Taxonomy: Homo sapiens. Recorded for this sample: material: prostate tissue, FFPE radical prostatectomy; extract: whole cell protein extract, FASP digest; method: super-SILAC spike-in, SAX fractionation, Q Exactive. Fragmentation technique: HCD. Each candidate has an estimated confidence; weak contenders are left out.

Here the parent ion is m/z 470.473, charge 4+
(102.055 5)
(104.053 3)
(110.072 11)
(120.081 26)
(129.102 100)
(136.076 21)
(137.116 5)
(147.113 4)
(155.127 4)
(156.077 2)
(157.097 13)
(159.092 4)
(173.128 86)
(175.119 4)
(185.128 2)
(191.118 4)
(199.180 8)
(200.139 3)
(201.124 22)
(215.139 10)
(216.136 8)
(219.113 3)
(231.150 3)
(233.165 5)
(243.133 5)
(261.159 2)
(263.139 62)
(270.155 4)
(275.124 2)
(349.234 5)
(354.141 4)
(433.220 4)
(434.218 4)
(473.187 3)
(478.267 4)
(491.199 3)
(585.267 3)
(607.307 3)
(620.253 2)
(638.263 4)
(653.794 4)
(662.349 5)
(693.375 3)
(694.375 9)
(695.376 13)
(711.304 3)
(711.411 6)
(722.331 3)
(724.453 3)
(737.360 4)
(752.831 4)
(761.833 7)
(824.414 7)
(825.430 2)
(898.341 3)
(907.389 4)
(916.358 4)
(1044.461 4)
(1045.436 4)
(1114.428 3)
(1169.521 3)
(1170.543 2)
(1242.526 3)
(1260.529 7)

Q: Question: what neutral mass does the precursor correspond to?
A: The calculation (m/z − 1.00728) × 4 returns 1877.863 Da.

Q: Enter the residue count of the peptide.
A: The peptide has 16 residues.

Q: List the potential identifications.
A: GVSLTN[Deamidated]HHFYDESKPF
Posterior probability: 99%
Also possible: -

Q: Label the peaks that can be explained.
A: 102.055: imm(E), 110.072: imm(H), 120.081: imm(F), 129.102: a2, 136.076: imm(Y), 157.097: b2, 173.128: internal-SL-CO, 201.124: internal-SL, 215.139: internal-LT, 216.136: a3, 263.139: y2, 275.124: internal-HH, 354.141: internal-TN[Deamidated]H, 478.267: y4, 491.199: internal-TN[Deamidated]HH, 585.267: y9²⁺, 607.307: y5, 653.794: y10²⁺, 711.304: y11²⁺, 722.331: y6, 752.831: y12-H2O²⁺, 761.833: y12²⁺, 1169.521: y9

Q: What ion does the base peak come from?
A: Peak at m/z 129.102, assigned a2: the first 2 residues (GV), charge 1+, minus CO.